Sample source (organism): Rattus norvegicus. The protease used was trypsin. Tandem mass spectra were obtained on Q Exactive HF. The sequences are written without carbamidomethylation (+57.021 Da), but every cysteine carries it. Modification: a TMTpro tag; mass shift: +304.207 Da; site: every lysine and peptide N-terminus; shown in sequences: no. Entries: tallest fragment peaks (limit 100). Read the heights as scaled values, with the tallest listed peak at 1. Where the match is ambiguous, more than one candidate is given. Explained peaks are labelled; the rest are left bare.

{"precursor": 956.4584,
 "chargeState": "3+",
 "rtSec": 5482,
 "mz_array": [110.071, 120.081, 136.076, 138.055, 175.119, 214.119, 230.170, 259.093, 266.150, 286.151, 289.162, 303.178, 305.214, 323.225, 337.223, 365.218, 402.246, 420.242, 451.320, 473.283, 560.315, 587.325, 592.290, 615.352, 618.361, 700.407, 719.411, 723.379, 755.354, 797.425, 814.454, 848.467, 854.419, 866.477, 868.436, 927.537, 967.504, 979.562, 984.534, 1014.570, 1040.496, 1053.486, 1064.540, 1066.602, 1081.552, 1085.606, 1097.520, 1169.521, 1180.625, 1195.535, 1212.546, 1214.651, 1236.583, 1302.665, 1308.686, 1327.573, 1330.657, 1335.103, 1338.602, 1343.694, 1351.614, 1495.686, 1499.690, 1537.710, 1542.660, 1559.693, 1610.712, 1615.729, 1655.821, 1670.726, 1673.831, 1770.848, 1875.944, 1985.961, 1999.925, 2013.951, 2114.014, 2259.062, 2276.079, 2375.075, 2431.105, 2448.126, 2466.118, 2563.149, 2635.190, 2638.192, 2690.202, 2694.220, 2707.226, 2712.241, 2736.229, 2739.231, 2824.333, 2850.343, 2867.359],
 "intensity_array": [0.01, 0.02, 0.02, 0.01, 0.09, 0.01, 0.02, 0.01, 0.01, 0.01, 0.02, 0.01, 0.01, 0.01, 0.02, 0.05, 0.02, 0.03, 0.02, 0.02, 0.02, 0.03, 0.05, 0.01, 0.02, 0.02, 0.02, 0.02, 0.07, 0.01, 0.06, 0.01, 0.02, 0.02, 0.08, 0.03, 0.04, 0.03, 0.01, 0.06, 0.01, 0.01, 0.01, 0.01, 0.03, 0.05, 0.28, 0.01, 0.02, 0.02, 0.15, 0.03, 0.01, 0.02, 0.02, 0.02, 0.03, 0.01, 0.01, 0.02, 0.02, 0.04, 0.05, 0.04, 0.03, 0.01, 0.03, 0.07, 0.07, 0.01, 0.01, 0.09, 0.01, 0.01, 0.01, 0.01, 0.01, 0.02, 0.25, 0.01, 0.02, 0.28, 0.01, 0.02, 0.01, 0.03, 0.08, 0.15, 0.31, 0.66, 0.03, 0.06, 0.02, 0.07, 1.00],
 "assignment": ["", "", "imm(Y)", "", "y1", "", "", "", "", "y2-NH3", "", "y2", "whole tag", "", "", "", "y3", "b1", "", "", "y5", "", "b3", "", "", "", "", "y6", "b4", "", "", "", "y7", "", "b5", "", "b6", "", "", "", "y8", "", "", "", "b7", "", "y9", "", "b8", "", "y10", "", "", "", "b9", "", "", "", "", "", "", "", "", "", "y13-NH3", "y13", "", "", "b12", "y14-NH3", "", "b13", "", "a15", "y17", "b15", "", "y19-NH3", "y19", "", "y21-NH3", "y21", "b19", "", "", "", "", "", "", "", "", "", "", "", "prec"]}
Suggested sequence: DGDYIVNVQPIDDGWMYGTVQR plus a sodium ion in place of a proton (+21.982 Da), site not determined
How sure: 0.90
Competing matches: none in contention
Protein: Nebulette (Nebl, D4A164); Location: 976-997; Observed mass: 2866.353 Da